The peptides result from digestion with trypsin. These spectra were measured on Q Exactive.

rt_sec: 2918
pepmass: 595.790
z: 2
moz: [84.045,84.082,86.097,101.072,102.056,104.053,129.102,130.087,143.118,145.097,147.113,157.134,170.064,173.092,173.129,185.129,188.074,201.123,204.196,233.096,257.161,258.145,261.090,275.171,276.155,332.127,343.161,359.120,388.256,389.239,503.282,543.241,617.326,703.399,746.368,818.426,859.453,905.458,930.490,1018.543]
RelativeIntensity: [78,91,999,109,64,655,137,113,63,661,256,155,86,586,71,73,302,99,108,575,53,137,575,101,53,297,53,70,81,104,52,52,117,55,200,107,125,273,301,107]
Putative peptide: MEALENDLQK
Est. probability: 99%
Modified residues: none
Chemical formula: C49H83N13O19S
Calculated mass: 1189.5649 Da
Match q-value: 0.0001
Precursor neutral mass: 1189.565 Da
Order taken from the database: M1-E2
Assignments: {"y(1)": 147.113, "y(2)": 275.171, "y(3)": 388.256, "y(4)": 503.282, "y(5)": 617.326, "y(6)": 746.368, "y(7)": 859.453, "y(8)": 930.490, "b(2)": 261.090, "b(3)": 332.127, "y(1)-H2O": 129.102, "y(1)-NH3": 130.087, "y(2)-H2O": 257.161, "y(2)-NH3": 258.145, "a(2)": 233.096, "internal AL-CO": 157.134, "internal AL": 185.129, "internal NDL": 343.161, "internal END": 359.120, "E-H2O immonium": 84.045, "K-NH3 immonium": 84.082, "L/I immonium": 86.097, "Q immonium": 101.072, "E immonium": 102.056, "M immonium": 104.053}